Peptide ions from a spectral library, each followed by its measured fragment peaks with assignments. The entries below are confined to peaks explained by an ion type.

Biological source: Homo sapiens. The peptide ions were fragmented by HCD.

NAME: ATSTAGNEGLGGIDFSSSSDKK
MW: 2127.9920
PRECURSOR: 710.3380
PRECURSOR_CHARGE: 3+
m/z (Th)	I(rel)	assignment
120.0810	83	Imm-F
129.1028	74	y1-18
145.0973	415	a2
147.1128	66	y1
155.0815	223	b2-18
161.0920	163	internal-TS-28
171.0767	175	internal-TS-18
173.0920	441	b2
189.0871	65	internal-TS
242.1127	323	b3-18
244.0925	64	internal-NE
244.1296	540	internal-DK
275.2083	300	y2
301.1150	50	internal-GNE
343.1618	261	b4-18
414.1981	61	b5-18
443.2218	88	y8^2
471.2180	53	b6-18
500.7310	52	y9^2
564.3032	69	y5
614.2941	75	y12^2
651.3304	246	y6
670.8322	52	y13^2
699.3491	191	y14^2
699.8495	266	y14^2 13C
738.3622	324	y7
763.8687	137	y15^2
820.8907	63	y16^2
849.4020	609	y17^2
876.4020	54	y18-17^2
884.9197	512	y18^2
885.4248	999	y8
935.4420	267	y19^2
959.4488	59	b11
978.9585	352	y20^2
979.4619	560	y20^2 13C
1000.4585	615	y9
1170.5647	139	y11
1227.5901	715	y12
1397.6874	200	y14
Confidence in the match: 0.99

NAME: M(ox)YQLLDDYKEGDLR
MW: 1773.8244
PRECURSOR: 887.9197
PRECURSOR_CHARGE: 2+
m/z (Th)	I(rel)	assignment
136.0757	29	Imm-Y
175.1189	106	y1
214.1548	17	internal-QL-28
242.1499	21	internal-QL
283.1108	183	a2
288.2028	999	y2
292.1295	18	internal-YQ
311.1052	80	b2
375.1667	53	b3-64
439.1644	264	b3
460.2514	75	y4
488.2524	19	b4-64
552.2471	88	b4
589.2930	85	y5
637.3319	26	a5
665.3288	31	b5
717.3893	113	y6
724.3556	59	y12-17^2
732.8643	68	y12^2
878.9161	21	p-18^2
879.4166	31	p-17^2
880.4474	196	y7
995.4773	160	y8
1092.4912	29	y9-18
1110.5071	392	y9
1223.5917	280	y10
1336.6573	180	y11
1423.6439	85	b12-64
1464.7456	68	y12
1487.6294	133	b12
Confidence in the match: 0.99

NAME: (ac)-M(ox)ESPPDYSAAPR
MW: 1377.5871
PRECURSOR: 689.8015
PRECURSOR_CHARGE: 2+
m/z (Th)	I(rel)	assignment
162.0589	14	a1
185.0927	13	internal-SP
189.0874	36	internal-ES-28
190.0537	301	b1
199.0716	19	internal-ES-18
217.0822	28	internal-ES
255.0979	19	b2-64
272.1722	101	y2
310.1400	24	internal-PPD
319.0964	110	b2
342.1298	14	b3-64
343.2097	47	y3
378.1336	51	a3
388.1177	48	b3-18
406.1285	137	b3
414.2466	25	y4
438.7155	19	y8^2
473.2044	20	internal-PPDY
485.1700	18	b4-18
487.2415	999	y9^2
501.2792	69	y5
530.7576	105	y10^2
560.2369	11	internal-PPDYS
586.2719	15	y11-18^2
595.2802	19	y11^2
657.8005	18	p-64^2
664.3438	45	y6
680.7960	58	p-18^2
779.3687	21	y7
876.4225	174	y8
973.4755	634	y9
1060.5087	99	y10
1171.5385	16	y11-18
1189.5519	125	y11
Confidence in the match: 0.99